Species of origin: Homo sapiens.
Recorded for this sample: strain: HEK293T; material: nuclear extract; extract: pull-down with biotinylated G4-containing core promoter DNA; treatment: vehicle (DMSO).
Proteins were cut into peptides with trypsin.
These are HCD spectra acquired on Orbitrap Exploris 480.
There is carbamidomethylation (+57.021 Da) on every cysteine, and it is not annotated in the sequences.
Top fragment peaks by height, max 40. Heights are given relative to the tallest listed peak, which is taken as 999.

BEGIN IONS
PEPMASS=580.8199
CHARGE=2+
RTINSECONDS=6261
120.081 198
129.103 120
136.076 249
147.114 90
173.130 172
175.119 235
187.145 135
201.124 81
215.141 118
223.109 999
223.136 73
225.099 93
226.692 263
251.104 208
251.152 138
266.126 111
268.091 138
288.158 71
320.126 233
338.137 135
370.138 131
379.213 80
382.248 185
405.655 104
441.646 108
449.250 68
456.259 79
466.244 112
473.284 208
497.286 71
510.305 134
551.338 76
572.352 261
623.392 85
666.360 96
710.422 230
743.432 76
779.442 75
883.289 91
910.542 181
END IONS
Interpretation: SYSISIGAHLL
Confidence: high, 99%
PTMs: none; Molecular formula: C53H85N13O16; Theoretical neutral mass: 1159.6237 Da; Protein: Insulin receptor substrate 4 (IRS4, O14654); Species: Homo sapiens; Observed mass: 1159.625 Da
Assignments: 136.076 Y immonium, 173.130 internal SI-CO, 201.124 internal SI, 223.109 a2, 251.104 b2, 251.152 internal HL, 266.126 internal GAH, 288.158 internal SIS, 320.126 b3-H2O, 338.137 b3, 379.213 internal IGAH, 382.248 y3, 510.305 y5, 623.392 y6, 710.422 y7, 910.542 y9